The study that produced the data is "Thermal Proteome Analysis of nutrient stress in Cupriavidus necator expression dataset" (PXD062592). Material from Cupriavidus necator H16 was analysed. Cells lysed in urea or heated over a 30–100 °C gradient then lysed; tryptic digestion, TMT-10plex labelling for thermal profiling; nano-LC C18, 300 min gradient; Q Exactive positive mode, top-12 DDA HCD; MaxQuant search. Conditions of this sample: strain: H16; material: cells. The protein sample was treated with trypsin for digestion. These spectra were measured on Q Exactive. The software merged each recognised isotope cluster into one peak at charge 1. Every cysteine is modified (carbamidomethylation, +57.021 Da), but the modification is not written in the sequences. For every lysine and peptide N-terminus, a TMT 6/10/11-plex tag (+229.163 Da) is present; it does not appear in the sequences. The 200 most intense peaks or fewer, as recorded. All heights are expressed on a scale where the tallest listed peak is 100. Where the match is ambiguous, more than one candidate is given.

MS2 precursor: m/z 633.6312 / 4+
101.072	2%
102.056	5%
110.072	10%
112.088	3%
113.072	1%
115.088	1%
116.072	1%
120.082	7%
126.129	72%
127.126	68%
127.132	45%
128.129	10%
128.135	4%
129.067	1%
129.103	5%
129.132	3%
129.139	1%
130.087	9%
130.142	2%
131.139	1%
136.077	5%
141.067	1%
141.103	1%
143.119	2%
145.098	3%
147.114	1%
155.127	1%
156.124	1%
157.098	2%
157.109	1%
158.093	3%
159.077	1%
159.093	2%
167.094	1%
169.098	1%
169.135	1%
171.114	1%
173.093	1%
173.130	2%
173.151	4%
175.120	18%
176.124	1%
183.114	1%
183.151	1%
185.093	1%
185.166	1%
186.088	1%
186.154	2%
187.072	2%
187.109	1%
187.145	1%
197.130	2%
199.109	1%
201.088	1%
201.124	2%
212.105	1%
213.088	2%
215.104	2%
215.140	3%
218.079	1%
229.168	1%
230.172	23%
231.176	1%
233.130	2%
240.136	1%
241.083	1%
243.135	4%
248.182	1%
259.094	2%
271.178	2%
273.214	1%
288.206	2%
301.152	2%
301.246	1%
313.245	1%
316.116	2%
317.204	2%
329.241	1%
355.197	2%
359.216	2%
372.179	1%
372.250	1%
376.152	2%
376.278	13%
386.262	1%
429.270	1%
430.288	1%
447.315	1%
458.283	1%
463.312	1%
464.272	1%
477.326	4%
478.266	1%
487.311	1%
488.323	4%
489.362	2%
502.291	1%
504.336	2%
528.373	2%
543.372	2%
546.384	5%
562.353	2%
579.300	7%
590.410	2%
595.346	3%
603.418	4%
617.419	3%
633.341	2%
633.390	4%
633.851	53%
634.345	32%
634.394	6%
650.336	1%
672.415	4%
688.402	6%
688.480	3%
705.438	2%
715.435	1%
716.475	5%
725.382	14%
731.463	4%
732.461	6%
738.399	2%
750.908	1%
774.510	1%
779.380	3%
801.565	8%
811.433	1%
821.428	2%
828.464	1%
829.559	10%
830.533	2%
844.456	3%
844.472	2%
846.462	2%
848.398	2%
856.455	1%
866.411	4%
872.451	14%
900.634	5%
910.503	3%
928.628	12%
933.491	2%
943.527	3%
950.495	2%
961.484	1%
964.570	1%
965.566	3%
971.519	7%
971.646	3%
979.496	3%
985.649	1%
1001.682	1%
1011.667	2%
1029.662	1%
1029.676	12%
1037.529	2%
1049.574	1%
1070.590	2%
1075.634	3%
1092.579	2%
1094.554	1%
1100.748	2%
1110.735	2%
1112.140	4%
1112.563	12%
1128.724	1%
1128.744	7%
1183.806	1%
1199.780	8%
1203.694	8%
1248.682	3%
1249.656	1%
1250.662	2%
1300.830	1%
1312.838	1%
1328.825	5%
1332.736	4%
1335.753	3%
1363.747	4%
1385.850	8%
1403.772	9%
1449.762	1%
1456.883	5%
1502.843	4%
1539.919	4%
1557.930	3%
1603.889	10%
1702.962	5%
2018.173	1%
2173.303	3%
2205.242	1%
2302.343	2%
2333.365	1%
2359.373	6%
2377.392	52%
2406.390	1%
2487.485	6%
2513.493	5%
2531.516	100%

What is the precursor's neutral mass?
2530.496 Da; that is (m/z − 1.00728) times 4.

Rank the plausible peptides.
EKLVTVAEGATLEEAKR 99%

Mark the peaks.
102.056 → imm(E)
112.088 → imm(R-NH3)
126.129 → reporter ion
127.126 → reporter ion
127.132 → reporter ion
128.129 → reporter ion
128.135 → reporter ion
129.132 → reporter ion
129.139 → reporter ion
130.142 → reporter ion
131.139 → reporter ion
157.109 → y_1-H2O
158.093 → y_1-NH3
175.120 → y_1
176.124 → y_1 isotope
230.172 → intact tag
231.176 → intact tag isotope
359.216 → b_1
372.179 → LEE internal
603.418 → y_3
688.480 → a_2
715.435 → y_4-NH3
716.475 → b_2
732.461 → y_4
801.565 → a_3
829.559 → b_3
844.472 → y_5-NH3
900.634 → a_4
928.628 → b_4
1001.682 → a_5
1011.667 → b_5-H2O
1029.676 → b_5
1075.634 → y_7
1100.748 → a_6
1110.735 → b_6-H2O
1128.744 → b_6
1199.780 → b_7
1203.694 → y_9
1300.830 → a_8
1328.825 → b_8
1332.736 → y_10
1385.850 → b_9
1403.772 → y_11
1456.883 → b_10
1502.843 → y_12
1539.919 → b_11-H2O
1557.930 → b_11
1603.889 → y_13
1702.962 → y_14
2173.303 → y_16
2531.516 → precursor

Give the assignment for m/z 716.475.
Identity of m/z 716.475: b_2 - the first 2 residues (EK), charge 1+.

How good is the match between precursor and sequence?
Expected m/z 633.6307; deviation +0.7 ppm.

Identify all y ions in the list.
y1, y3, y4, y7, y9, y10, y11, y12, y13, y14 and y16.

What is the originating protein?
Inosine-5'-monophosphate dehydrogenase (guaB, Q0KA41), residues 155 to 171.